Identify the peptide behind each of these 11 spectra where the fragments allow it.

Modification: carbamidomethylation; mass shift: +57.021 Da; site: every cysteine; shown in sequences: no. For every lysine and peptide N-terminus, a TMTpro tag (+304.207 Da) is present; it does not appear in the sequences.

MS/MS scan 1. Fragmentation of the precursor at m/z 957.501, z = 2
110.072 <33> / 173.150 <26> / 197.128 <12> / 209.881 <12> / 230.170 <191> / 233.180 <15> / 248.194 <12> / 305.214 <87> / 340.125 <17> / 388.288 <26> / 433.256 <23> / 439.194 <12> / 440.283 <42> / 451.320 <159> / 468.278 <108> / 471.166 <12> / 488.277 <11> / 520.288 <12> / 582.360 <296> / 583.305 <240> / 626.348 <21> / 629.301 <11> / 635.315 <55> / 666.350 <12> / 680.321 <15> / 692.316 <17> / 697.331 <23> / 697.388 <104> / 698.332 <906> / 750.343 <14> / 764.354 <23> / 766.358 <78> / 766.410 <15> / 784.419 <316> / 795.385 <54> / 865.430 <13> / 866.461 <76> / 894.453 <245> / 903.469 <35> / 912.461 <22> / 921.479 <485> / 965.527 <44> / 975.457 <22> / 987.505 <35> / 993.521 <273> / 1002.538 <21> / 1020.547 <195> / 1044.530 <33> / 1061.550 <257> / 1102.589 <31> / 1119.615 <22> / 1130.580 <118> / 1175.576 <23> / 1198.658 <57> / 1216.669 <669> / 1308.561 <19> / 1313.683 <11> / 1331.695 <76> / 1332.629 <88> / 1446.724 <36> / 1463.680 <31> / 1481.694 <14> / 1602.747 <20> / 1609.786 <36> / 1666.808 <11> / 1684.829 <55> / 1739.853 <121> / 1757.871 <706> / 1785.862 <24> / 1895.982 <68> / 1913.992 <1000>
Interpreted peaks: {"451.320": "y1", "582.360": "y2", "697.388": "y3", "784.419": "y4", "921.479": "y5", "1020.547": "y6", "1119.615": "y7", "1216.669": "y8", "1331.695": "y9", "666.350": "y9++", "1446.724": "y10", "468.278": "b1", "583.305": "b2", "698.332": "b3", "795.385": "b4", "894.453": "b5", "993.521": "b6", "1130.580": "b7", "1332.629": "b9", "1463.680": "b10", "766.410": "y4-H2O", "903.469": "y5-H2O", "1002.538": "y6-H2O", "1102.589": "y7-NH3", "1198.658": "y8-H2O", "1313.683": "y9-H2O", "680.321": "b3-H2O", "440.283": "a1", "866.461": "a5", "965.527": "a6", "1913.992": "p", "197.128": "internal PV", "340.125": "internal HSD", "433.256": "internal PVVH", "439.194": "internal VHSD", "471.166": "internal HSDM", "520.288": "internal PVVHS", "635.315": "internal PVVHSD", "110.072": "imm(H)", "305.214": "whole tag"}
Putative peptide: YDDPVVHSDMK - near certain
Modified residues: only the fixed ones; Molecular formula: C72[13C]14H134N16[15N]4O26S; Explained intensity: 76%; From protein: Heat shock cognate 71 kDa protein-like (LOC103059585, A0A9F2WEE5); Taxon: Python bivittatus; Neutral mass: 1912.987 Da

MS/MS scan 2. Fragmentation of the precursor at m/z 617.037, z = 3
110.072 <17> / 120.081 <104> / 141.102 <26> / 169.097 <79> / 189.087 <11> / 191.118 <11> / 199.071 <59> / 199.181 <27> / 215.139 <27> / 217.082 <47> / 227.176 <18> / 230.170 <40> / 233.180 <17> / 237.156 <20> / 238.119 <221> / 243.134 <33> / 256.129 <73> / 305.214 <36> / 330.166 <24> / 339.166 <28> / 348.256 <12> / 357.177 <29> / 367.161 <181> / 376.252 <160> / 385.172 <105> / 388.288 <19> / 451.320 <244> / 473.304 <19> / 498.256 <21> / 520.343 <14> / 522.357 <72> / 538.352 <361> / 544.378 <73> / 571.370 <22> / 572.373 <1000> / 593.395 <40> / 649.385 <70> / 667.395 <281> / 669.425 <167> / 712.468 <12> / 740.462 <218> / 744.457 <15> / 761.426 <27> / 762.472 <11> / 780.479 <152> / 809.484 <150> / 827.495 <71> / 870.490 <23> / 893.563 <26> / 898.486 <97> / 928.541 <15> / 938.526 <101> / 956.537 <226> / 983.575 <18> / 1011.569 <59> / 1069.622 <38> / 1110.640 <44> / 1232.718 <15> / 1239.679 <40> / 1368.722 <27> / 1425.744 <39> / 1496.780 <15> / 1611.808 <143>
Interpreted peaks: {"451.320": "y1", "538.352": "y2", "667.395": "y3", "780.479": "y4", "893.563": "y5", "376.252": "b1", "473.304": "b2", "572.373": "b3", "669.425": "b4", "740.462": "b5", "827.495": "b6", "956.537": "b7", "1069.622": "b8", "520.343": "y2-H2O", "649.385": "y3-H2O", "762.472": "y4-H2O", "809.484": "b6-H2O", "938.526": "b7-H2O", "348.256": "a1", "544.378": "a3", "712.468": "a5", "928.541": "a7", "141.102": "internal PA-CO", "169.097": "internal PA", "189.087": "internal SE-CO", "199.071": "internal SE-H2O", "199.181": "internal LL-CO", "215.139": "internal EL-CO", "217.082": "internal SE", "227.176": "internal LL", "238.119": "internal PAS-H2O", "243.134": "internal EL", "256.129": "internal PAS", "330.166": "internal SEL", "385.172": "internal PASE", "498.256": "internal PASEL", "305.214": "whole tag"}
Putative peptide: APVPASELLESK - near certain
Modified residues: only the fixed ones; Molecular formula: C71[13C]14H143N15[15N]4O25; Explained intensity: 78%; From protein: Plectin isoform X1 (LOC103048428, A0A9F3QTW4); Taxon: Python bivittatus; Neutral mass: 1848.089 Da

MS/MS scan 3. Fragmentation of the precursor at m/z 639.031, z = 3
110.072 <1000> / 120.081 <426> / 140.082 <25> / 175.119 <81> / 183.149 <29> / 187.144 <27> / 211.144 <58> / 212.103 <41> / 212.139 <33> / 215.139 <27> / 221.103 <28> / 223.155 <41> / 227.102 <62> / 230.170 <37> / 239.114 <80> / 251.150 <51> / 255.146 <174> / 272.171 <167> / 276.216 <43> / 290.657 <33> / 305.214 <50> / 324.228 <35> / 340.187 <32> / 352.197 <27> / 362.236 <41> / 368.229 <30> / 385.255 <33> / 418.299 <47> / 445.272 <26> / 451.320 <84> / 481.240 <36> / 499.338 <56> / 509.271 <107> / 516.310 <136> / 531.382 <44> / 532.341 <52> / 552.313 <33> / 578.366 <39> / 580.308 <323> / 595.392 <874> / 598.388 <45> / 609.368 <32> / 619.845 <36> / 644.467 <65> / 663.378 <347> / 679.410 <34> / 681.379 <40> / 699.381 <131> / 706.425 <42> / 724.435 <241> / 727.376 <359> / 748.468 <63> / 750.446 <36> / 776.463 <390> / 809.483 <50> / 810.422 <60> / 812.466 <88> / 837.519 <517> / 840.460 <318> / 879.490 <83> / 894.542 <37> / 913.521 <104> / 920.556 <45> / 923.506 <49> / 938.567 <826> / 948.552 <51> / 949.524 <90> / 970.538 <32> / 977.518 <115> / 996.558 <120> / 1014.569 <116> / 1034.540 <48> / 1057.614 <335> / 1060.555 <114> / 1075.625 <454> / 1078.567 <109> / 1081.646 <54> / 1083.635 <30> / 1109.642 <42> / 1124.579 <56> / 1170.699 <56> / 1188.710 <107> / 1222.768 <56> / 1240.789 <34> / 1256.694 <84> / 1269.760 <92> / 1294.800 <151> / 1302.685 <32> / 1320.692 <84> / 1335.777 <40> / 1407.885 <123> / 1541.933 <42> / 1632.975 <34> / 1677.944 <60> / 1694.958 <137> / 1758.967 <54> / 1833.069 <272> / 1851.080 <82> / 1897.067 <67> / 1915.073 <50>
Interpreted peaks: {"175.119": "y1", "272.171": "y2", "385.255": "y3", "595.392": "y5", "724.435": "y6", "837.519": "y7", "938.567": "y8", "1075.625": "y9", "1188.710": "y10", "1335.777": "y11", "362.236": "b1", "509.271": "b2", "580.308": "b3", "727.376": "b4", "840.460": "b5", "977.518": "b6", "1078.567": "b7", "1320.692": "b9", "255.146": "y2-NH3", "368.229": "y3-NH3", "578.366": "y5-NH3", "706.425": "y6-H2O", "920.556": "y8-H2O", "1057.614": "y9-H2O", "1170.699": "y10-H2O", "445.272": "b2-CH4SO", "516.310": "b3-CH4SO", "663.378": "b4-CH4SO", "776.463": "b5-CH4SO", "913.521": "b6-CH4SO", "1014.569": "b7-CH4SO", "1060.555": "b7-H2O", "1256.694": "b9-CH4SO", "1302.685": "b9-H2O", "552.313": "a3", "699.381": "a4", "812.466": "a5", "949.524": "a6", "1915.073": "p", "183.149": "internal PL-CO", "187.144": "internal TL-CO", "211.144": "internal PL", "215.139": "internal TL", "221.103": "internal HT-H2O", "223.155": "internal LH-CO", "227.102": "internal EP", "239.114": "internal HT", "251.150": "internal LH", "324.228": "internal PLL", "340.187": "internal LEP", "352.197": "internal LHT", "481.240": "internal HTLE", "110.072": "imm(H)", "120.081": "imm(F)", "305.214": "whole tag"}
Putative peptide: GM[+15.9949]AFLHTLEPLLPR - near certain
Modified residues: oxidation on M2; Molecular formula: C82[13C]7H144N20[15N]2O22S; Explained intensity: 77%; From protein: Scaffold protein ILK (ILK, A0A9F2R9U8); Taxon: Python bivittatus; Neutral mass: 1914.071 Da

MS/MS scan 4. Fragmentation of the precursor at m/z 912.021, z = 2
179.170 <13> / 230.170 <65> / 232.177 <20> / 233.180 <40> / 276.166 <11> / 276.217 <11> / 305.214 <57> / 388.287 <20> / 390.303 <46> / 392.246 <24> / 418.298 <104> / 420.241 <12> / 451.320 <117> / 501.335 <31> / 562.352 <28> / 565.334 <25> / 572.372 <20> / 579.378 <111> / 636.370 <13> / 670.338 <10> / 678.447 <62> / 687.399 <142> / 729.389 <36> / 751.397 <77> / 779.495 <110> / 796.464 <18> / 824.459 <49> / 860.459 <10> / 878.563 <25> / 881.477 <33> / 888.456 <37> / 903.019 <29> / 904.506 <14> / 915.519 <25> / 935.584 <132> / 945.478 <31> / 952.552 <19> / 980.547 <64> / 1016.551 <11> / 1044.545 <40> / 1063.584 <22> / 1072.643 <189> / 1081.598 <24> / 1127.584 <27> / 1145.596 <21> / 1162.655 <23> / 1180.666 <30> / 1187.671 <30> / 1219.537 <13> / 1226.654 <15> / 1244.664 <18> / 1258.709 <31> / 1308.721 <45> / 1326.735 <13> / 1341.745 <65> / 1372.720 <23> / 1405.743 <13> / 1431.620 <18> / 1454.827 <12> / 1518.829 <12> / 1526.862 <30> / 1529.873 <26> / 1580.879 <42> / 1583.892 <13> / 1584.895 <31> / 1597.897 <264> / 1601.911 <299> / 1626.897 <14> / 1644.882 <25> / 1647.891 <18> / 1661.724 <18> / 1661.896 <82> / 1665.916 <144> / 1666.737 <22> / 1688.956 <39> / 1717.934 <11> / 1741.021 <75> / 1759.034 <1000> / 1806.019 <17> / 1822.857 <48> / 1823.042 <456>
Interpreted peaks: {"451.320": "y1", "579.378": "y2", "678.447": "y3", "779.495": "y4", "878.563": "y5", "935.584": "y6", "1072.643": "y7", "1187.671": "y8", "1258.709": "y9", "1405.743": "y10", "418.298": "b1", "565.334": "b2", "636.370": "b3", "751.397": "b4", "888.456": "b5", "945.478": "b6", "1044.545": "b7", "1145.596": "b8", "1244.664": "b9", "1372.720": "b10", "562.352": "y2-NH3", "1341.745": "y10-CH4SO", "501.335": "b2-CH4SO", "572.372": "b3-CH4SO", "687.399": "b4-CH4SO", "824.459": "b5-CH4SO", "881.477": "b6-CH4SO", "980.547": "b7-CH4SO", "1081.598": "b8-CH4SO", "1127.584": "b8-H2O", "1180.666": "b9-CH4SO", "1226.654": "b9-H2O", "1308.721": "b10-CH4SO", "390.303": "a1", "860.459": "a5", "1016.551": "a7", "903.019": "p-H2O++", "1823.042": "p", "305.214": "whole tag"}
Putative peptide: LM[+15.9949]ADHGVTVQK - near certain
Modified residues: oxidation on M2; Molecular formula: C67[13C]14H137N17[15N]4O23S; Explained intensity: 47%; From protein: succinate--CoA ligase (GDP-forming) (SUCLG2, A0A9F2W941); Taxon: Python bivittatus; Neutral mass: 1822.027 Da

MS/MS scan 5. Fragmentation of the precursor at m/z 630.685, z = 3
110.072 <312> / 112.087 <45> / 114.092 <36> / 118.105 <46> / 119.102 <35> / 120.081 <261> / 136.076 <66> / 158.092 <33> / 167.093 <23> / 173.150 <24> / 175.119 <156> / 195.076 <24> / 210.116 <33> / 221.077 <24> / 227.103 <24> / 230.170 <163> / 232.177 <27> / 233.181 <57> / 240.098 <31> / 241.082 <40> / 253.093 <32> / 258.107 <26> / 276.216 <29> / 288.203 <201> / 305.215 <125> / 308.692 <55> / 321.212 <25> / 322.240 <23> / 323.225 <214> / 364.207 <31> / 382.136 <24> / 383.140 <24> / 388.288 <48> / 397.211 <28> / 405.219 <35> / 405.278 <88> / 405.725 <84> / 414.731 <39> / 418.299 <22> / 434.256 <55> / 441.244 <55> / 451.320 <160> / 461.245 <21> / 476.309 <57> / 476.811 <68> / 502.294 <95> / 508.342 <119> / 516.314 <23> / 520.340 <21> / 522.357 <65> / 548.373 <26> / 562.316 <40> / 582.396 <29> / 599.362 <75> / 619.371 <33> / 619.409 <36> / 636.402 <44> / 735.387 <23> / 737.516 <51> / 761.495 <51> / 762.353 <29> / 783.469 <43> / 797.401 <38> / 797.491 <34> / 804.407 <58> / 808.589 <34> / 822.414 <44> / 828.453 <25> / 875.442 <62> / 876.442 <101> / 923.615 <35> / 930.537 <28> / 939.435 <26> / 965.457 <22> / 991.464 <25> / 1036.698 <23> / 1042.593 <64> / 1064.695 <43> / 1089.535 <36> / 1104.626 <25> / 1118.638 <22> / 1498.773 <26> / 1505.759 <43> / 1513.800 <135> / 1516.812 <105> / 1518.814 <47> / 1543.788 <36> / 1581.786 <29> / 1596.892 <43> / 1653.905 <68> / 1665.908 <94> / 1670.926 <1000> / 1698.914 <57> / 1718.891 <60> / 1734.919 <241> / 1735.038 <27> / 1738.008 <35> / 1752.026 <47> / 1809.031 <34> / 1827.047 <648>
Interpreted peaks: {"175.119": "y1", "461.245": "y4", "939.435": "y8", "737.516": "b1", "476.309": "b3++", "1064.695": "b4", "158.092": "y1-NH3", "762.353": "y7-CH4SO", "875.442": "y8-CH4SO", "1089.535": "y10-CH4SO", "1698.914": "b10-NH3", "808.589": "a2", "923.615": "a3", "1036.698": "a4", "112.087": "imm(R-NH3)", "305.215": "whole tag", "476.811": "b3++ isotope"}
Putative peptide: KVDLMM[+15.9949]SANTR - toss-up; alternatively KVDLM[+15.9949]MSANTR - long shot
From protein: Hydroxysteroid dehydrogenase-like protein 2 (HSDL2, A0A9F2QBS9); Taxon: Python bivittatus; Neutral mass: 1889.033 Da

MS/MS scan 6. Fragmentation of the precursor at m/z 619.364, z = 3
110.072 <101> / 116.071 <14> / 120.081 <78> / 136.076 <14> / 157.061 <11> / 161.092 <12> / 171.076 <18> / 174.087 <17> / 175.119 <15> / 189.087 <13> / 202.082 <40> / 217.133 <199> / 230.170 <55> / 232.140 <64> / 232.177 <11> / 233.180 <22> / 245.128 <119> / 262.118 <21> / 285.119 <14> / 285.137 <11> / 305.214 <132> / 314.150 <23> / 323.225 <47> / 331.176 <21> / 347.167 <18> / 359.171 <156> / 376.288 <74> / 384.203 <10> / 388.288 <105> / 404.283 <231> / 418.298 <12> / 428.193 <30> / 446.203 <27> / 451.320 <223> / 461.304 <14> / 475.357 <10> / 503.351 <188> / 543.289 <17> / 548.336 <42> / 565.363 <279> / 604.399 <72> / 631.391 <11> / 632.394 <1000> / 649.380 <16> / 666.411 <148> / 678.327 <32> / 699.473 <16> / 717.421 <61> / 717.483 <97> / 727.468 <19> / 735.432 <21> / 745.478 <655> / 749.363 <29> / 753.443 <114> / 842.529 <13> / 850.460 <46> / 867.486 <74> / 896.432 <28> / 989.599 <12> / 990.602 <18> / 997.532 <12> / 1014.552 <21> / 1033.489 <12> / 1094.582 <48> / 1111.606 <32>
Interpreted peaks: {"451.320": "y1", "565.363": "y2", "666.411": "y3", "753.443": "y4", "867.486": "y5", "1014.552": "y6", "1111.606": "y7", "404.283": "b1", "503.351": "b2", "632.394": "b3", "745.478": "b4", "842.529": "b5", "989.599": "b6", "548.336": "y2-NH3", "649.380": "y3-NH3", "735.432": "y4-H2O", "850.460": "y5-NH3", "997.532": "y6-NH3", "1094.582": "y7-NH3", "727.468": "b4-H2O", "376.288": "a1", "475.357": "a2", "604.399": "a3", "717.483": "a4", "161.092": "internal ST-CO", "171.076": "internal ST-H2O", "174.087": "internal NS-CO", "189.087": "internal ST", "202.082": "internal NS", "217.133": "internal PF-CO", "245.128": "internal PF", "262.118": "internal FN", "359.171": "internal PFN", "446.203": "internal PFNS", "120.081": "imm(F)", "305.214": "whole tag"}
Putative peptide: VVEIPFNSTNK - near certain
Modified residues: only the fixed ones; Molecular formula: C72[13C]14H140N16[15N]4O24; Explained intensity: 84%; From protein: Sodium/potassium-transporting ATPase subunit alpha (LOC103054113, A0A9F2R4B3); Taxon: Python bivittatus; Neutral mass: 1855.070 Da

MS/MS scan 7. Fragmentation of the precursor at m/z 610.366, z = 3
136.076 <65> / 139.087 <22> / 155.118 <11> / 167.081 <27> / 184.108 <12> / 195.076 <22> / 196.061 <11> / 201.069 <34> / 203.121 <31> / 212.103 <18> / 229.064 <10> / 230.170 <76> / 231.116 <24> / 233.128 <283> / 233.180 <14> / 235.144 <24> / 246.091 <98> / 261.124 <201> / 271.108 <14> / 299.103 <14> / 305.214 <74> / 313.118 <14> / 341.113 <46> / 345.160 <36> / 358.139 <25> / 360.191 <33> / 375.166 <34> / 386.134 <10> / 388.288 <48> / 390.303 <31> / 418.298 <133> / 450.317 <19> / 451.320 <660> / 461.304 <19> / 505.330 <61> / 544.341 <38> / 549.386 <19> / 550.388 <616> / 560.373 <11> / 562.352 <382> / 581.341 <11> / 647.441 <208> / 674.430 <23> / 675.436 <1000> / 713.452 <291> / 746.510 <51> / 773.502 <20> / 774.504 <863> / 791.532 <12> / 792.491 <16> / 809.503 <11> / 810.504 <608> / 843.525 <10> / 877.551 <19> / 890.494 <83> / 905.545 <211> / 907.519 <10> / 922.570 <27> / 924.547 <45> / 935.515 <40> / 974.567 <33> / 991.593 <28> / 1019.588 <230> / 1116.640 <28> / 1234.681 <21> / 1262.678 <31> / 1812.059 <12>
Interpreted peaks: {"451.320": "y1", "550.388": "y2", "713.452": "y3", "810.504": "y4", "924.547": "y5", "418.298": "b1", "505.330": "b2", "562.352": "b3", "675.436": "b4", "774.504": "b5", "905.545": "b6", "1019.588": "b7", "1116.640": "b8", "792.491": "y4-H2O", "907.519": "y5-NH3", "544.341": "b3-H2O", "1262.678": "b9-NH3", "390.303": "a1", "647.441": "a4", "746.510": "a5", "877.551": "a6", "991.593": "a7", "184.108": "internal NP-CO", "203.121": "internal VM-CO", "212.103": "internal NP", "231.116": "internal VM", "233.128": "internal PY-CO", "246.091": "internal MN", "261.124": "internal PY", "345.160": "internal VMN", "360.191": "internal PYV", "375.166": "internal NPY", "136.076": "imm(Y)", "305.214": "whole tag"}
Putative peptide: LSGIVMNPYVK - near certain
Modified residues: only the fixed ones; Molecular formula: C72[13C]14H143N15[15N]4O21S; Explained intensity: 89%; From protein: ATP synthase peripheral stalk subunit OSCP, mitochondrial (ATP5PO, A0A9F2MVE1); Taxon: Python bivittatus; Neutral mass: 1828.076 Da

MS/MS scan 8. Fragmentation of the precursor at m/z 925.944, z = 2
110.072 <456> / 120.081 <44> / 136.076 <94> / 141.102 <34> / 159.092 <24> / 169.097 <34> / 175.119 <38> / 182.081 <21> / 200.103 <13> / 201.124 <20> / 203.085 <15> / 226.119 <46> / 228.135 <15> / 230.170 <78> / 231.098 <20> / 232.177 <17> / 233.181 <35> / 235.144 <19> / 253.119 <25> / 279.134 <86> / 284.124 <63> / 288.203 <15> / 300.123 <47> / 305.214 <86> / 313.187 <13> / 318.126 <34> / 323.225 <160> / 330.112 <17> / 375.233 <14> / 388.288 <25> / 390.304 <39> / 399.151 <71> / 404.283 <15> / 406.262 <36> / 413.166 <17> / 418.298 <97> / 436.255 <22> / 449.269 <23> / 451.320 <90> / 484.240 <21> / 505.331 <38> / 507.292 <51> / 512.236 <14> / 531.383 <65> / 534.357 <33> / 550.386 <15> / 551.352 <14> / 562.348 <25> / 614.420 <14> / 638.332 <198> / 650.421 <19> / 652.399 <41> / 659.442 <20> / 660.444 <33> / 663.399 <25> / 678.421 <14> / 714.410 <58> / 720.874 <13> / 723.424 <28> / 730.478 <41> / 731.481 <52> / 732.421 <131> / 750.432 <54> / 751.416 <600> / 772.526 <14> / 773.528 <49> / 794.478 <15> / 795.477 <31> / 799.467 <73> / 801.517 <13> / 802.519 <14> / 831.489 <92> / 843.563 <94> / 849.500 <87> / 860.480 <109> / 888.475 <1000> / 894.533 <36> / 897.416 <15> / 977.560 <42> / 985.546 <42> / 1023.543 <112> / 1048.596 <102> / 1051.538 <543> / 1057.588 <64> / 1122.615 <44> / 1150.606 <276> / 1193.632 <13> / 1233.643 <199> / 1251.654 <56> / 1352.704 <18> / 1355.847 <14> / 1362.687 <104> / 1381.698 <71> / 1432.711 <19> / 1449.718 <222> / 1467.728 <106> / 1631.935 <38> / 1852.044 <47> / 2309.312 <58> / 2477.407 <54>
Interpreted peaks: none
Putative peptide: none found
Neutral mass: 1849.873 Da

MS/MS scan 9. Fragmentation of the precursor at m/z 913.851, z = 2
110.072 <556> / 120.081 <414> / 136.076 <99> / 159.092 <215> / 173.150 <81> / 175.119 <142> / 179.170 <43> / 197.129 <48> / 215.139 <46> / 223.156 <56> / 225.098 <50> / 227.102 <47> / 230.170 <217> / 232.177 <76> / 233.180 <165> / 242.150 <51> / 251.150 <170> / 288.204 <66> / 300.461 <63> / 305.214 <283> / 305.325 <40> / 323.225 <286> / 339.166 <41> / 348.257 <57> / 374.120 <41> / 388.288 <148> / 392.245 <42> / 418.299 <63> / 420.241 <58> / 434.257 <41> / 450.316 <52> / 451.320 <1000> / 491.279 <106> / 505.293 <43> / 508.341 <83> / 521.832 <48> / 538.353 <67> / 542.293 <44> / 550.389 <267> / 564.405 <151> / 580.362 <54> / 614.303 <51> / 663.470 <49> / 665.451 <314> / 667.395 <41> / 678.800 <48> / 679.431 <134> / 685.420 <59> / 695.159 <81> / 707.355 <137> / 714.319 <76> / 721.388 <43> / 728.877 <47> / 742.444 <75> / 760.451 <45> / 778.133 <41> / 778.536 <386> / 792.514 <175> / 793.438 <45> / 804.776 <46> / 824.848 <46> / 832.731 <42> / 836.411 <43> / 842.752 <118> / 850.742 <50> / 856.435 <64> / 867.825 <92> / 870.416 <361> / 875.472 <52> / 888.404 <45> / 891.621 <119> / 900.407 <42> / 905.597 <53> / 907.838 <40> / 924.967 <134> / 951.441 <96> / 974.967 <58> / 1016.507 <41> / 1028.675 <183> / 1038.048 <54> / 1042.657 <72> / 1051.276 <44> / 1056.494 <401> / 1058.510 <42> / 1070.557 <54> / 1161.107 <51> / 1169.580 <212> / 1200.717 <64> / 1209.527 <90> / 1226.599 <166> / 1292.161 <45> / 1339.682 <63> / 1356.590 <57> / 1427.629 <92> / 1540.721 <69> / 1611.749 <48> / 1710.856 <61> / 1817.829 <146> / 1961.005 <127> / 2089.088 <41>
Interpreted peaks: none
Putative peptide: not identified
Neutral mass: 1825.687 Da

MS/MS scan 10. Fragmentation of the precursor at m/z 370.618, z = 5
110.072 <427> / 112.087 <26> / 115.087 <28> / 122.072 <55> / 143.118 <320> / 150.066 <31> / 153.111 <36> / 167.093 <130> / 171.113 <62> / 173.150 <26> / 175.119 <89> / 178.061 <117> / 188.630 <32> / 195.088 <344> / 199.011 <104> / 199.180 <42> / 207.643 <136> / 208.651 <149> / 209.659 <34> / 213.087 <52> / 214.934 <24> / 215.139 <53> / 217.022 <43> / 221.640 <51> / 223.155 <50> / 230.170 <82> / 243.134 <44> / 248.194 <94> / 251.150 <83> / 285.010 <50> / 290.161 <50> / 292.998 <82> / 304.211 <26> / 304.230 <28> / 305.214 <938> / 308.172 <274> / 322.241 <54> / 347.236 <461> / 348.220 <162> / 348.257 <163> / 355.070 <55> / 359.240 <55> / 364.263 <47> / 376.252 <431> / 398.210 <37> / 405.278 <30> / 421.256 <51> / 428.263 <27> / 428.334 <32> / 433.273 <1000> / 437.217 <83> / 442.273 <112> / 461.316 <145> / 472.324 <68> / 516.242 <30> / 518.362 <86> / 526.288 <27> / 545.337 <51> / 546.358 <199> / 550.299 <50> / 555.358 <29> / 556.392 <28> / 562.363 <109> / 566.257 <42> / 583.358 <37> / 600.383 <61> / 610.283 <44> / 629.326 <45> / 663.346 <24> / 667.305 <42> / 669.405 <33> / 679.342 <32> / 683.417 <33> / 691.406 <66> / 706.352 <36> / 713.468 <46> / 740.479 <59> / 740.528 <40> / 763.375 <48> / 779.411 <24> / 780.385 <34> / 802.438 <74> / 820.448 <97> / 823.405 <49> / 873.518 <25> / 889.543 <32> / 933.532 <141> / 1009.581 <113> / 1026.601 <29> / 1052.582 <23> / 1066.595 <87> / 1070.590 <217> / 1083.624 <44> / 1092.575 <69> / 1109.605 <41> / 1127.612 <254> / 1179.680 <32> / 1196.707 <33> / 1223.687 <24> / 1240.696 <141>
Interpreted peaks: none
Putative peptide: unassigned
Neutral mass: 1848.054 Da

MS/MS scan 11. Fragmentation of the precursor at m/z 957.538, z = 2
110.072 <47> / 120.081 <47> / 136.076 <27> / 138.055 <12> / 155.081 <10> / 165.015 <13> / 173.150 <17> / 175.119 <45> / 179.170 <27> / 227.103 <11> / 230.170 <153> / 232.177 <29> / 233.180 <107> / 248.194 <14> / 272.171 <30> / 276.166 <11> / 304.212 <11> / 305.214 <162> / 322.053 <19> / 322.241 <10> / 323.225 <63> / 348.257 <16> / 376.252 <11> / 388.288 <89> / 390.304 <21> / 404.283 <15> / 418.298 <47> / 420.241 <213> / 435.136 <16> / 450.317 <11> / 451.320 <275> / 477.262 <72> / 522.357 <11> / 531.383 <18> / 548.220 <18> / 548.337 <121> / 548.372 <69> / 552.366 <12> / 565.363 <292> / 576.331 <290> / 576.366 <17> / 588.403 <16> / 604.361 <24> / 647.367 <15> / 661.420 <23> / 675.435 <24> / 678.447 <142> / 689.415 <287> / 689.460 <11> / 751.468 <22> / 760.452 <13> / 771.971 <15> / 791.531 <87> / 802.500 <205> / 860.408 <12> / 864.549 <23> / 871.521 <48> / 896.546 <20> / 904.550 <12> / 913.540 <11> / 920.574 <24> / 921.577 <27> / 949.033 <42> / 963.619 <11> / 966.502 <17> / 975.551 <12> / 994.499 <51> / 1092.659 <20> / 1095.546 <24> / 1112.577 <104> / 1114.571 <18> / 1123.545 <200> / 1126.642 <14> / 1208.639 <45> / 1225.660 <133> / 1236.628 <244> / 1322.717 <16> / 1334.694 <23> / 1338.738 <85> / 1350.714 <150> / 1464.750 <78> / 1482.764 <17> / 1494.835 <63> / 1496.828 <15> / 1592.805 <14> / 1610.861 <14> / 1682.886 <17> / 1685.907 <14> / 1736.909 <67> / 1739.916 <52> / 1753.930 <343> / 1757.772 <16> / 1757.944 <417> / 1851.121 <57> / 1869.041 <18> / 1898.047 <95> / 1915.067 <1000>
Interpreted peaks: none
Putative peptide: no reliable match
Neutral mass: 1913.061 Da

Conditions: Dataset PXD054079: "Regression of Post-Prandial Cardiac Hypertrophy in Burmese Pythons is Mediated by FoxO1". Source species: Python bivittatus. The peptides come from proteins digested with trypsin. MS instrument: Q Exactive HF-X. The software merged each recognised isotope cluster into one peak at charge 1.